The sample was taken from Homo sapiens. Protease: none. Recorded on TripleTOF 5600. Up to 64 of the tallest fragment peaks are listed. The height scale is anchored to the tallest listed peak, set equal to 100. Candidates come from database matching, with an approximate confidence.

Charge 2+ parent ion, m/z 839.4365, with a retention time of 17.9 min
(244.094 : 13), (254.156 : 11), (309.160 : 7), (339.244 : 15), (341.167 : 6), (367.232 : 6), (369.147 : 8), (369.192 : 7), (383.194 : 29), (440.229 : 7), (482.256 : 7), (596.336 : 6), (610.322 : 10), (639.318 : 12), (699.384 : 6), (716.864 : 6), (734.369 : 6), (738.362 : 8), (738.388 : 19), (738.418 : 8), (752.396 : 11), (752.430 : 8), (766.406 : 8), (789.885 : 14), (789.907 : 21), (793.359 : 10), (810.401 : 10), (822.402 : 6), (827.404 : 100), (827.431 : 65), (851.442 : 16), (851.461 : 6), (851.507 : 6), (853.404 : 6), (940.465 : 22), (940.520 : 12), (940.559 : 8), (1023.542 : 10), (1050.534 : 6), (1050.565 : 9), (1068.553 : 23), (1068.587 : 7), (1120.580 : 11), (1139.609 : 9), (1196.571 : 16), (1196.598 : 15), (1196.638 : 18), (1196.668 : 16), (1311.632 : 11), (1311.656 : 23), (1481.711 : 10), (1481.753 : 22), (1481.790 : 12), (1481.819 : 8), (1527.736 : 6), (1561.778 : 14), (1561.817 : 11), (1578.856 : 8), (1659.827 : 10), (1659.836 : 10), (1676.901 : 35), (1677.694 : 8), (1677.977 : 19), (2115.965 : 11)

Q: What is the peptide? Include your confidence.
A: VPGLDGAQIPRDPSQQ
How sure: 99%

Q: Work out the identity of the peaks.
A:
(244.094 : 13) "internal DGA", (254.156 : 11) "b3", (309.160 : 7) "unassigned", (339.244 : 15) "a4", (341.167 : 6) "unassigned", (367.232 : 6) "b4", (369.147 : 8) "unassigned", (369.192 : 7) "internal PRD", (383.194 : 29) "internal PGLD", (440.229 : 7) "unassigned", (482.256 : 7) "b5", (596.336 : 6) "unassigned", (610.322 : 10) "b7", (639.318 : 12) "unassigned", (699.384 : 6) "unassigned", (716.864 : 6) "unassigned", (734.369 : 6) "unassigned", (738.362 : 8) "unassigned", (738.388 : 19) "b8", (738.418 : 8) "unassigned", (752.396 : 11) "unassigned", (752.430 : 8) "unassigned", (766.406 : 8) "b15^2", (789.885 : 14) "unassigned", (789.907 : 21) "y15^2", (793.359 : 10) "unassigned", (810.401 : 10) "y7-NH3", (822.402 : 6) "unassigned", (827.404 : 100) "y7", (827.431 : 65) "unassigned", (851.442 : 16) "unassigned", (851.461 : 6) "b9", (851.507 : 6) "unassigned", (853.404 : 6) "unassigned", (940.465 : 22) "y8", (940.520 : 12) "unassigned", (940.559 : 8) "unassigned", (1023.542 : 10) "unassigned", (1050.534 : 6) "y9-H2O", (1050.565 : 9) "unassigned", (1068.553 : 23) "y9", (1068.587 : 7) "unassigned", (1120.580 : 11) "unassigned", (1139.609 : 9) "y10", (1196.571 : 16) "unassigned", (1196.598 : 15) "y11", (1196.638 : 18) "unassigned", (1196.668 : 16) "unassigned", (1311.632 : 11) "y12", (1311.656 : 23) "unassigned", (1481.711 : 10) "unassigned", (1481.753 : 22) "y14", (1481.790 : 12) "unassigned", (1481.819 : 8) "unassigned", (1527.736 : 6) "unassigned", (1561.778 : 14) "y15-NH3", (1561.817 : 11) "unassigned", (1578.856 : 8) "unassigned", (1659.827 : 10) "unassigned", (1659.836 : 10) "unassigned", (1676.901 : 35) "unassigned", (1677.694 : 8) "unassigned", (1677.977 : 19) "unassigned", (2115.965 : 11) "unassigned"

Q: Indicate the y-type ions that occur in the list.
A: y7, y8, y9, y10, y11, y12, y14 and y15.